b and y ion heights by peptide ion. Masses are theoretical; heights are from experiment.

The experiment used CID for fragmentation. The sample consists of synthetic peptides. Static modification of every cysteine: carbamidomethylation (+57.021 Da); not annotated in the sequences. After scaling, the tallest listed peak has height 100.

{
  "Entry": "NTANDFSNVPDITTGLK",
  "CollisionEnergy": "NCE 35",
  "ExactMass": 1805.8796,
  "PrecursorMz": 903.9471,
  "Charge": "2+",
  "peak_mz": [260.197, 287.135, 317.218, 401.178, 418.266, 472.277, 516.205, 519.314, 529.298, 632.398, 646.348, 663.273, 747.425, 750.305, 760.883, 796.402, 844.477, 864.348, 943.546, 963.417, 1057.589, 1060.469, 1144.621, 1175.496, 1288.580, 1291.689, 1389.628, 1406.716, 1490.676, 1520.759, 1547.697, 1591.796, 1660.781],
  "rel": [1, 1, 1, 1, 3, 1, 4, 11, 1, 3, 5, 3, 2, 3, 3, 9, 100, 6, 19, 28, 13, 1, 19, 2, 5, 11, 2, 4, 1, 4, 1, 1, 2],
  "label": ["y(2)", "b(3)", "y(3)", "b(4)", "y(4)", "y(9) 2+", "b(5)", "y(5)", "y(10) 2+", "y(6)", "y(12) 2+", "b(6)", "y(7)", "b(7)", "y(14) 2+", "y(15) 2+", "y(8)", "b(8)", "y(9)", "b(9)", "y(10)", "b(10)", "y(11)", "b(11)", "b(12)", "y(12)", "b(13)", "y(13)", "b(14)", "y(14)", "b(15)", "y(15)", "b(16)"]
}

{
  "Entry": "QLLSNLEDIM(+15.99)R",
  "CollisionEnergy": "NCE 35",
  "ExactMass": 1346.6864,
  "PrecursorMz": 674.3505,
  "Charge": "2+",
  "peak_mz": [242.150, 322.154, 340.158, 355.234, 396.700, 435.238, 442.266, 453.721, 497.237, 550.265, 553.779, 556.309, 610.321, 679.308, 792.392, 798.436, 906.435, 913.463, 993.467, 1026.547, 1106.551, 1173.582, 1219.635],
  "rel": [10, 20, 1, 24, 1, 40, 7, 2, 15, 94, 35, 19, 5, 46, 62, 9, 50, 10, 100, 5, 63, 4, 1],
  "label": ["b(2)", "y(2)", "y(5) 2+", "b(3)", "y(6) 2+", "y(3)", "b(4)", "y(7) 2+", "y(8) 2+", "y(4)", "y(9) 2+", "b(5)", "y(10) 2+", "y(5)", "y(6)", "b(7)", "y(7)", "b(8)", "y(8)", "b(9)", "y(9)", "b(10)", "y(10)"]
}

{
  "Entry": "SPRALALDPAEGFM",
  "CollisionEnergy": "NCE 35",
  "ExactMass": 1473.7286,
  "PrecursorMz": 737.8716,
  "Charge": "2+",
  "peak_mz": [297.127, 341.193, 354.148, 355.221, 412.230, 461.261, 483.191, 496.780, 525.314, 554.228, 561.301, 589.812, 596.352, 651.281, 663.346, 694.356, 709.436, 766.308, 824.462, 879.392, 921.515, 950.429, 992.552, 1063.513, 1121.595, 1134.550, 1178.616, 1290.651, 1325.685],
  "rel": [8, 2, 4, 2, 1, 1, 11, 2, 21, 4, 11, 19, 13, 86, 86, 2, 85, 44, 100, 9, 2, 16, 17, 2, 34, 2, 19, 1, 2],
  "label": ["y(2)", "b(3)", "y(3)", "b(7) 2+", "b(4)", "b(9) 2+", "y(4)", "b(10) 2+", "b(5)", "y(5)", "b(11) 2+", "b(12) 2+", "b(6)", "y(6)", "b(13) 2+", "y(13) 2+", "b(7)", "y(7)", "b(8)", "y(8)", "b(9)", "y(9)", "b(10)", "y(10)", "b(11)", "y(11)", "b(12)", "y(12)", "b(13)"]
}

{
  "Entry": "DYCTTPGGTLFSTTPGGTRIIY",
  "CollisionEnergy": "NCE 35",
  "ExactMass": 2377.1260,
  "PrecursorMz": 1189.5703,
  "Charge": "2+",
  "peak_mz": [408.249, 439.128, 540.176, 564.350, 583.314, 641.224, 665.398, 713.390, 722.420, 738.276, 779.441, 792.425, 795.298, 820.936, 852.319, 869.462, 876.494, 919.986, 953.367, 970.510, 977.541, 985.949, 1042.491, 1050.525, 1066.451, 1078.589, 1132.057, 1165.621, 1213.519, 1300.551, 1312.690, 1401.599, 1425.774, 1502.647, 1526.821, 1583.843, 1599.700, 1640.864, 1656.721, 1713.742, 1737.917, 1814.790, 1838.965, 1940.012, 1970.891],
  "rel": [1, 5, 1, 4, 1, 6, 2, 1, 4, 1, 4, 1, 1, 1, 2, 15, 100, 9, 3, 3, 24, 2, 11, 12, 4, 10, 3, 26, 6, 3, 17, 4, 8, 15, 4, 4, 1, 2, 1, 1, 55, 1, 3, 2, 1],
  "label": ["y(3)", "b(3)", "b(4)", "y(4)", "y(11) 2+", "b(5)", "y(5)", "y(13) 2+", "y(6)", "b(6)", "y(7)", "y(15) 2+", "b(7)", "y(16) 2+", "b(8)", "y(17) 2+", "y(8)", "y(18) 2+", "b(9)", "y(19) 2+", "y(9)", "b(19) 2+", "b(20) 2+", "y(20) 2+", "b(10)", "y(10)", "y(21) 2+", "y(11)", "b(11)", "b(12)", "y(12)", "b(13)", "y(13)", "b(14)", "y(14)", "y(15)", "b(15)", "y(16)", "b(16)", "b(17)", "y(17)", "b(18)", "y(18)", "y(19)", "b(19)"]
}

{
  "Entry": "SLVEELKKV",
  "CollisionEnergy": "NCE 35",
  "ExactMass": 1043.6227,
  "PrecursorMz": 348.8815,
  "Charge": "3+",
  "peak_mz": [118.086, 201.123, 244.184, 246.181, 300.192, 308.705, 373.226, 374.276, 400.232, 422.761, 429.234, 464.279, 479.303, 487.360, 558.277, 616.403, 745.445],
  "rel": [1, 10, 2, 1, 1, 1, 4, 1, 1, 100, 1, 1, 3, 1, 1, 1, 1],
  "label": ["y(1)", "b(2)", "y(4) 2+", "y(2)", "b(3)", "y(5) 2+", "y(6) 2+", "y(3)", "b(7) 2+", "y(7) 2+", "b(4)", "b(8) 2+", "y(8) 2+", "y(4)", "b(5)", "y(5)", "y(6)"]
}